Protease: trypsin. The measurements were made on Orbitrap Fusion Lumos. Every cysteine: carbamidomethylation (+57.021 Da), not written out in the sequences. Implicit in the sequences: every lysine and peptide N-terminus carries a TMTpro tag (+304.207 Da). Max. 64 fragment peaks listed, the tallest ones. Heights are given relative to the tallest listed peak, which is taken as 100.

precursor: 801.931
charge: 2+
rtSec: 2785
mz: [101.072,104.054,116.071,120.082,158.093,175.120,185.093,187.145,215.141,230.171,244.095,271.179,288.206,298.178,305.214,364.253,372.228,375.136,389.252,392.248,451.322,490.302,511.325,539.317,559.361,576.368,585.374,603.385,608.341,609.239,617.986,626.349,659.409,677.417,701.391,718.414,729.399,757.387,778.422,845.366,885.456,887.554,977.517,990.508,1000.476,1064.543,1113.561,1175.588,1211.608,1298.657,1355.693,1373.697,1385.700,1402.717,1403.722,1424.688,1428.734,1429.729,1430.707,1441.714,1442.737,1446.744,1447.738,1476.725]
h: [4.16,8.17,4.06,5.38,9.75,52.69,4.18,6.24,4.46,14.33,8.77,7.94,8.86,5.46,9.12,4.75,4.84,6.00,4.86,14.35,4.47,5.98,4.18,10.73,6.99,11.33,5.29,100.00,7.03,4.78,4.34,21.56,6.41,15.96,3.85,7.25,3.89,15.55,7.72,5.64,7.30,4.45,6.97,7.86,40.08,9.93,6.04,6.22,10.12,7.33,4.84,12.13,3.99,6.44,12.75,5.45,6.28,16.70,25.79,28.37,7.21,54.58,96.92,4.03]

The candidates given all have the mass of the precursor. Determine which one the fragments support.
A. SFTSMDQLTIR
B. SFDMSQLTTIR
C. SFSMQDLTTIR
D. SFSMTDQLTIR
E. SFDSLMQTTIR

Candidate C, SFSMQDLTTIR. Tally of matched b and y ions: 8 for A, 12 for B, 17 for C, 11 for D and 10 for E.

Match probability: 99%
Annotation: 101.07 is imm(Q) | 104.05 is imm(M) | 120.08 is imm(F) | 158.09 is y1-NH3 | 175.12 is y1 | 187.15 is int LT-CO | 215.14 is int LT | 244.10 is int QD | 271.18 is y2-NH3 | 288.21 is y2 | 305.21 is whole tag | 364.25 is a1 | 372.23 is y3-NH3 | 375.14 is int MQD | 389.25 is y3 | 392.25 is b1 | 490.30 is y4 | 511.33 is a2 | 539.32 is b2 | 585.37 is y5-H2O | 603.39 is y5 | 608.34 is b3-H2O | 626.35 is b3 | 701.39 is y6-NH3 | 718.41 is y6 | 729.40 is a4 | 757.39 is b4 | 885.46 is b5 | 977.52 is y8 | 1000.48 is b6 | 1064.54 is y9 | 1113.56 is b7 | 1211.61 is y10 | 1428.73 is b10